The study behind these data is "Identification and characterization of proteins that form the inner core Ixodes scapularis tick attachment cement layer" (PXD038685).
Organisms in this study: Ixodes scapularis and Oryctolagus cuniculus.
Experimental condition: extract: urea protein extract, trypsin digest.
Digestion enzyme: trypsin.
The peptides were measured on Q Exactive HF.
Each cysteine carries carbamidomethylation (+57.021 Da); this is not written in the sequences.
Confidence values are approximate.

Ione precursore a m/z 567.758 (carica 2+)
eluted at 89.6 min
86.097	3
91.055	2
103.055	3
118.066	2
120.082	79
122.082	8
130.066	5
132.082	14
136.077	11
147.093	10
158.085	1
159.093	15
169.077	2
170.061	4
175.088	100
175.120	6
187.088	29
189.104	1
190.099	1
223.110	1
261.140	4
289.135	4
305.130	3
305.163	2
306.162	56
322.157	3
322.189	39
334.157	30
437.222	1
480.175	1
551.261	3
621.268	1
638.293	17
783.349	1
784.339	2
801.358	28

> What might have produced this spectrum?
- FWYSNDFR - near certain

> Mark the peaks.
- F immonium, 120.082
- a2+, 306.162
- y2+, 322.189
- b2+, 334.157
- y6+, 801.358
- y5+, 638.293
- W immonium, 159.093
- Y immonium, 136.077
- y1+, 175.120
- y4+, 551.261
- y2-NH3+, 305.163
- y6-H2O+, 783.349
- int(YSND), 480.175
- y5-NH3+, 621.268

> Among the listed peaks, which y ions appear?
y1, y2, y4, y5 and y6.

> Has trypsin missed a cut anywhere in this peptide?
None.

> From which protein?
Putative vitellogenin-1 (A0A4D5RGV6, Ixodes scapularis), residues 1049 to 1056; the same sequence is also encoded elsewhere (other genes: 1).